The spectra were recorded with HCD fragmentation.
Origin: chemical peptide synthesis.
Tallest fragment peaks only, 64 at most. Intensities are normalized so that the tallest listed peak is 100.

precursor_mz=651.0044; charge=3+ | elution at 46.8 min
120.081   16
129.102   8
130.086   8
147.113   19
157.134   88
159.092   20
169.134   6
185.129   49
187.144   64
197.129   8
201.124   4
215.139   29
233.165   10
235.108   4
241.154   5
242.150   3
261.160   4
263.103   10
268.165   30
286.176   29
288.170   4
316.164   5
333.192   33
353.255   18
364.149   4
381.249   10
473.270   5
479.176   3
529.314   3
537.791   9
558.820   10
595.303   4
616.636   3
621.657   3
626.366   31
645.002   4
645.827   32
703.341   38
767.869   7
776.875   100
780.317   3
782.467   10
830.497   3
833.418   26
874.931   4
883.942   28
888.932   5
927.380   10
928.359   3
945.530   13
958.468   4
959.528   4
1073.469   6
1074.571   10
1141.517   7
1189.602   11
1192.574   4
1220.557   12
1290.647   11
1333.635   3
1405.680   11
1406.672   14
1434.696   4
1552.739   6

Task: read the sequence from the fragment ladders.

Neutral precursor mass: 1949.991 Da, from m/z 651.0044 at charge 3+.

Reading from the C-terminal end, the y series starts at water plus a proton (19.018):
y1 147.113: +128.095 = K
y2 333.192: +186.079 = W
y4 529.314: +196.122 = a gap consistent with P + V
y5 626.366: +97.052 = P
y6 782.467: +156.101 = R
y7 945.530: +163.063 = Y
y8 1074.571: +129.041 = E
y9 1189.602: +115.031 = D
y10 1290.647: +101.045 = T
y11 1405.680: +115.033 = D
y12 1552.739: +147.059 = F
Gap between the last y ion and the whole peptide (MH+): 398.26 = an unread stretch

b series | from N-terminus | start H+ (1.007):
b2 185.129: +184.122 = a gap consistent with A + L/I
b3 286.176: +101.047 = T

Across the two ladders, b 286.176 to the complement of y 1552.739: 113.09 = L/I

Partial sequence: {184.122}TLFDTDEYRP{196.122}WK. L = Leu or Ile.

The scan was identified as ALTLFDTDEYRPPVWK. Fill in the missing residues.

- AL: calculated 184.121, observed 184.122
- PV: calculated 196.121, observed 196.122
The peptide's calculated mass is 1949.989 Da.

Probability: 99%
Peak annotations: y1 +K (147.11), y2 +W (333.19), y4 +PV (529.31), y5 +P (626.37), y6 +R (782.47), y7 +Y (945.53), y7²⁺ (473.27), y8 +E (1074.57), y8²⁺ (537.79), y9 +D (1189.60), y9²⁺ (595.30), y10 +T (1290.65), y10²⁺ (645.83), y11 +D (1405.68), y11²⁺ (703.34), y12 +F (1552.74), y12²⁺ (776.88), y13²⁺ +L (833.42), y14²⁺ +T (883.94), b2 +AL (185.13), b3 +T (286.18), y1-H2O (129.10), y1-NH3 (130.09), y2-NH3 (316.16), y12-H2O²⁺ (767.87), y14-H2O²⁺ (874.93), b3-H2O (268.17), b4-H2O (381.25), a2 (157.13), parent-H2O³⁺ (645.00), internal PV-CO (169.13), internal LT-CO (187.14), internal PV (197.13), internal LT (215.14), internal LF-CO (233.17), internal FD-CO (235.11), internal LF (261.16), internal FD (263.10), internal FDT (364.15), internal FDTD (479.18), Imm-F (120.08), Imm-W (159.09), y11 iso1 (1406.67)